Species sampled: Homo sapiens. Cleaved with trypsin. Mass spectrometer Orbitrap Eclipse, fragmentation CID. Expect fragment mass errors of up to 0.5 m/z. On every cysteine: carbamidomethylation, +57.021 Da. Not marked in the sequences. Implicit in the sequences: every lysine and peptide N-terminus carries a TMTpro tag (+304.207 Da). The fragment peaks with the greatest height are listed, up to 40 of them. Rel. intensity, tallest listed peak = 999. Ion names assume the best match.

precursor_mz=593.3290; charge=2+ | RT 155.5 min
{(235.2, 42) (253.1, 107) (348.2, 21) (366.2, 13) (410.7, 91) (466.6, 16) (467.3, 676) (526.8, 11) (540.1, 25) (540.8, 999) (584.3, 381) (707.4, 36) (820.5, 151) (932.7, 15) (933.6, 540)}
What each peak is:
y2	253.1
y3	366.2
b3	707.4
b4	820.5
b5	933.6
y2-H2O	235.2
y3-H2O	348.2
precursor-H2O 2+	584.3
Rank 1: ICELLFS
Confidence: firm, 99%
Could also be: none found
Elemental formula: C48[13C]7H89N9[15N]2O15S; Calculated mass: 1184.6436 Da; Error: -0.1 ppm; Explained intensity: 41%; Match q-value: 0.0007; Protein match: Phosphomannomutase 2 (PMM2, O15305); Measured neutral mass: 1184.643 Da; Order taken from the database: I1-E3, F6-S7